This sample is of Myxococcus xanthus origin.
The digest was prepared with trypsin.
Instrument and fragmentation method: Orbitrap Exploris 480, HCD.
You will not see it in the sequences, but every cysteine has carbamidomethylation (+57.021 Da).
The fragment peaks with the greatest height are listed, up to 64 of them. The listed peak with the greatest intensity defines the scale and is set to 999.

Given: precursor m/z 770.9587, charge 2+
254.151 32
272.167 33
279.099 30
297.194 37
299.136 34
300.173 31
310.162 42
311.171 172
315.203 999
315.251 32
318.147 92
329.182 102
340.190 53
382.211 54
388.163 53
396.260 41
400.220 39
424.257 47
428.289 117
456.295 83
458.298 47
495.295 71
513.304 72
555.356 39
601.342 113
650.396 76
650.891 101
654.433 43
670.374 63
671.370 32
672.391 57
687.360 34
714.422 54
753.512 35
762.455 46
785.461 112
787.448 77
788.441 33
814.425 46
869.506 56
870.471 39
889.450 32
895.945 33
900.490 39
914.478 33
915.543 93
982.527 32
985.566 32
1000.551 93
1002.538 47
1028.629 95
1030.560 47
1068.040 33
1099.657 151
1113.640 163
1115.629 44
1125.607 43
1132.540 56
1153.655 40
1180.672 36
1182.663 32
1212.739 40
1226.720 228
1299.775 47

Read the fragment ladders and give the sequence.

The precursor ion at m/z 770.9587 carries charge 2+, so its neutral mass is 1539.903 Da.

Here is the y series, read from the C-terminus and starting from water plus a proton (19.018):
y 315.203: +296.185 = a gap (residues unknown)
y 428.289: +113.086 = L/I
y 787.448: +359.159 = a gap (residues unknown)
y 915.543: +128.095 = K
y 1028.629: +113.086 = L/I
y 1099.657: +71.028 = A
y 1212.739: +113.082 = L/I
y 1299.775: +87.036 = S
Remainder from the last y ion to MH+: 241.14 = a gap consistent with L/I + Q

b ladder, read from the N-terminal end, beginning with a proton (1.007):
b 329.182: +328.175 = a gap (residues unknown)
b 513.304: +184.122 = a gap consistent with A + L/I
b 869.506: +356.202 = a gap (residues unknown)
b 1000.551: +131.045 = M
b 1113.640: +113.089 = L/I
b 1226.720: +113.080 = L/I
Last b ion to MH+ minus water: 296.18 = a gap (residues unknown)

Given the precursor mass, the b ion at 869.506 and the y ion at 787.448 break bonds that are 115.04 apart: D

So far the sequence reads <241.14>SLALKDMLL<296.185>, with masses in place of the unread parts. L is written for L/I.

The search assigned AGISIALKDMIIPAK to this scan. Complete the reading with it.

241.14: AGI, 241.143 by calculation
296.185: PAK, 296.185 by calculation
Whole peptide: calculated 1539.906 Da, measured 1539.903.

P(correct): 99%
Peak identities: 315.203: y3 | 428.289: y4 | 787.448: y7 | 915.543: y8 | 1028.629: y9 | 1099.657: y10 | 1212.739: y11 | 1299.775: y12 | 650.396: y12^2+ | 329.182: b4 | 513.304: b6 | 869.506: b9 | 1000.551: b10 | 1113.640: b11 | 1226.720: b12 | 297.194: y3-H2O | 311.171: b4-H2O | 424.257: b5-H2O | 495.295: b6-H2O | 762.455: precursor-NH3^2+ | 650.891: y12^2+ isotope